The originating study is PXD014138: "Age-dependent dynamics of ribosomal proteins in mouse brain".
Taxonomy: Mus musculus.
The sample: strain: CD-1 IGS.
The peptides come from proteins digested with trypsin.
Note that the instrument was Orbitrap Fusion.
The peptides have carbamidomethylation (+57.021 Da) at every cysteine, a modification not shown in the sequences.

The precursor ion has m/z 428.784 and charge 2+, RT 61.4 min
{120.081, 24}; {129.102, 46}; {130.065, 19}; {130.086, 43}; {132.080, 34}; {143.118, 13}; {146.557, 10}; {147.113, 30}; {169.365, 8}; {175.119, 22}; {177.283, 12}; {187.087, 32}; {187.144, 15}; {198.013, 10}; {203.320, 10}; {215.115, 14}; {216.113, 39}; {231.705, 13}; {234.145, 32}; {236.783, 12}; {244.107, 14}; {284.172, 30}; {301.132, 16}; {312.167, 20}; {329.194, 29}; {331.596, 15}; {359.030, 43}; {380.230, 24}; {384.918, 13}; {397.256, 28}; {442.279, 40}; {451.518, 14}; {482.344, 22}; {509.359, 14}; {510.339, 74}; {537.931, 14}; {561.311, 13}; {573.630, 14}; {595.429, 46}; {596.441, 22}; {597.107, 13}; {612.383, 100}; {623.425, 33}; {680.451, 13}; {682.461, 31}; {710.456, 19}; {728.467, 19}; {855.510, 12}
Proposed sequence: [Formyl]-VRLLLSK
Estimated confidence: 0.75
Alternative assignments: n/a
Peak identities: y1-H2O at 129.102 | y1-NH3 at 130.086 | y1 at 147.113 | y2 at 234.145 | b2 at 284.172 | b3-NH3 at 380.230 | b3 at 397.256 | a4 at 482.344 | b4 at 510.339 | a5 at 595.429 | b5 at 623.425 | a6 at 682.461 | b6 at 710.456